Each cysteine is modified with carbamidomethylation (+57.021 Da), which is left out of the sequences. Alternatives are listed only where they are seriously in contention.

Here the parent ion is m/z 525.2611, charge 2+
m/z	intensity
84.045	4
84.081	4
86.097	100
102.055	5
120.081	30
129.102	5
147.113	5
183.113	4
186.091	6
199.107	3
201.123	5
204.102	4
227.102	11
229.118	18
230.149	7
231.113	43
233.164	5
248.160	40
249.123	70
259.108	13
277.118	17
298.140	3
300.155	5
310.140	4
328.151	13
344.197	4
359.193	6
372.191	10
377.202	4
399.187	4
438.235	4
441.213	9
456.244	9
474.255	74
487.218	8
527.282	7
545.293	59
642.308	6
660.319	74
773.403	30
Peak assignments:
* 147.113 = y1
* 248.160 = y2
* 377.202 = y3
* 474.255 = y4
* 545.293 = y5
* 660.319 = y6
* 773.403 = y7
* 277.118 = b2
* 129.102 = y1-H2O
* 230.149 = y2-H2O
* 359.193 = y3-H2O
* 456.244 = y4-H2O
* 229.118 = y4-NH3^2
* 527.282 = y5-H2O
* 642.308 = y6-H2O
* 259.108 = b2-H2O
* 372.191 = b3-H2O
* 487.218 = b4-H2O
* 102.055 = a1
* 249.123 = a2
* 199.107 = internal PE-CO
* 227.102 = internal PE
* 298.140 = internal APE
* 300.155 = internal LDA
* 310.140 = internal PET-H2O
* 328.151 = internal PET
* 399.187 = internal APET
* 84.045 = Imm-E-H2O
* 84.081 = Imm-K-NH3
* 86.097 = Imm-L/I
* 120.081 = Imm-F
Best hit: EFLDAPETK
Estimated probability: 99%
Chemical formula: C47H72N10O17 | Calculated monoisotopic mass: 1048.5077 Da | Share of listed intensity explained: 88% | Species: Segatella baroniae | Measured neutral mass: 1048.508 Da | Order not fixed by the main ion series: E1-F2

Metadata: The sample was taken from Segatella baroniae B14. Conditions of this sample: strain: B14; material: cells; medium: M2-B. Protease: trypsin. Instrument and fragmentation method: Q Exactive HF, HCD.